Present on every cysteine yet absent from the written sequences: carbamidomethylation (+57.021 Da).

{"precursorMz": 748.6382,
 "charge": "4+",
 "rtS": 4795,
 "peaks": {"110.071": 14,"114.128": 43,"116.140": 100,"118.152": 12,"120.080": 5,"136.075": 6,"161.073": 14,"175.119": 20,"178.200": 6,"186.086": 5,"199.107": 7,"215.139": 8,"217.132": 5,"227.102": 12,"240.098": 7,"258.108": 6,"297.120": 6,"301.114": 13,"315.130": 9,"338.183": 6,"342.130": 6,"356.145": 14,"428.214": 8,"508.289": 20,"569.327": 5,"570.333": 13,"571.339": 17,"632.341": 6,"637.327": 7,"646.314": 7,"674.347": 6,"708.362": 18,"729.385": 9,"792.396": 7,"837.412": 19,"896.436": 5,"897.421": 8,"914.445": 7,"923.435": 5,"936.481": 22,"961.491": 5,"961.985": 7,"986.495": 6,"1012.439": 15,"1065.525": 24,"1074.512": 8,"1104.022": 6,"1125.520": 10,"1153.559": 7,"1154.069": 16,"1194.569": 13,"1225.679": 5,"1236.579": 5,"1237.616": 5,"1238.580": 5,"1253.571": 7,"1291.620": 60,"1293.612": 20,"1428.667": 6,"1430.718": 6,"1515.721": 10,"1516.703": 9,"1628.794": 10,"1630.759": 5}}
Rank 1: [Dimethyl:2H(4)]-LLEQGITGPEGHVLSHPEEVEAEAVYR
Assignment confidence: 0.90
Modified residues: a deuterated dimethyl label on the N-terminus | Molecular formula: C132H203[2H]4N35O44 | Theoretical neutral mass: 2990.5287 Da | Precursor mass error: -1.7 ppm | Share of listed intensity explained: 48% | Backbone bonds with an ion: 14 of 26 | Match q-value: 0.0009 | From protein: Dihydropyrimidinase-related protein 4 (Dpysl4, O35098) | Observed mass: 2990.524 Da
Fragment matches: 110.071 [Imm-H], 118.152 [a_1], 136.075 [Imm-Y], 175.119 [y_1], 186.086 [int(QG)], 199.107 [int(PE-CO)], 215.139 [int(IT)], 227.102 [int(PE)], 240.098 [int(EQ-H2O)], 258.108 [int(EQ)], 297.120 [int(EQG-H2O)], 315.130 [int(EQG)], 338.183 [y_2], 356.145 [int(PEE)], 428.214 [int(LEQG)], 508.289 [y_4], 637.327 [y_5], 646.314 [y_11 2+], 708.362 [y_6], 837.412 [y_7], 936.481 [y_8], 1065.525 [y_9], 1153.559 [y_21 2+], 1154.069 [y_21 2+ isotope], 1194.569 [y_10], 1291.620 [y_11], 1428.667 [y_12], 1515.721 [y_13], 1628.794 [y_14]

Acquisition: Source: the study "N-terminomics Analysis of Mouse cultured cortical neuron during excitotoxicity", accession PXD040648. The sample was sourced from Mus musculus. Conditions of this sample: strain: C57BL/6; material: primary cortical neurons (embryonic, 7 days in vitro); medium: neurobasal medium with B27; extract: N-terminal peptide enrichment (TAILS); fraction: fraction 1. Protease used: trypsin. Acquisition: HCD on LTQ Orbitrap.